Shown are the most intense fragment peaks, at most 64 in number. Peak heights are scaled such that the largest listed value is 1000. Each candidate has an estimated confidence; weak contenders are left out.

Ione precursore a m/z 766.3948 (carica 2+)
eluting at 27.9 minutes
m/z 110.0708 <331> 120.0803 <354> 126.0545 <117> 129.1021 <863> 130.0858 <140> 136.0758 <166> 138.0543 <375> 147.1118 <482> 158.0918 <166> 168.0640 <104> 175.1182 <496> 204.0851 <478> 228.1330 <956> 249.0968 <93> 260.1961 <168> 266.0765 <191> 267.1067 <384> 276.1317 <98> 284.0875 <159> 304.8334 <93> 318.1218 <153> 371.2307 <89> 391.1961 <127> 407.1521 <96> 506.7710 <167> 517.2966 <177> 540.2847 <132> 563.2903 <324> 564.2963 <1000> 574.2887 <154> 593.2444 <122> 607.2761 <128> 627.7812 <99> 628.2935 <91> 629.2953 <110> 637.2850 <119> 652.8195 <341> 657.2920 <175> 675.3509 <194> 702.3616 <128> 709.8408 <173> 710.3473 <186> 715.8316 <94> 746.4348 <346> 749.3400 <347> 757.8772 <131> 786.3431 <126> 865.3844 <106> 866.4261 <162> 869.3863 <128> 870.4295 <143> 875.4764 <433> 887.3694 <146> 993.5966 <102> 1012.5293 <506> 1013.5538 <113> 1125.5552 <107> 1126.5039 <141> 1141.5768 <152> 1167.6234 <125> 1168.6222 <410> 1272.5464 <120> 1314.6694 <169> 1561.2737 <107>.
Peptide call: LNYEHETKEQLK
Estimated confidence: 0.99
Modifications: none
Monoisotopic mass: 1530.7678 Da
Precursor error: +4.7 ppm
Share of listed intensity explained: 47%
Cleavages seen: 10 of 11
Precursor neutral mass: 1530.775 Da
Residues the ladder does not order: E9-Q10
Peak identities: 228.1330: b2, 129.1021: y1-H2O, 1012.5293: y8, 147.1118: y1, 875.4764: y7, 746.4348: y6, 652.8195: y10 2+, 110.0708: imm. H, 710.3473: y11 2+ iso1, 517.2966: y4, 657.2920: b5, 709.8408: y11 2+, 260.1961: y2, 506.7710: y8 2+, 136.0758: imm. Y, 1141.5768: y9, 887.3694: b7, 1126.5039: b9-H2O, 130.0858: y1-NH3, 757.8772: p-NH3 2+, 869.3863: b7-H2O, 391.1961: b3, 786.3431: b6, 629.2953: a5, 627.7812: b10-H2O 2+, 407.1521: internal NYE, 371.2307: y3-NH3

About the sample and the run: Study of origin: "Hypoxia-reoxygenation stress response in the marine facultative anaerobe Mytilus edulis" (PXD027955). Sample organism: Mytilus edulis. The sample: material: digestive gland mitochondria; extract: phosphoprotein enrichment; treatment: hypoxia-reoxygenation (10 min anoxia, 15 min reoxygenation). Protease for the digest: trypsin. The instrument was Q Exactive.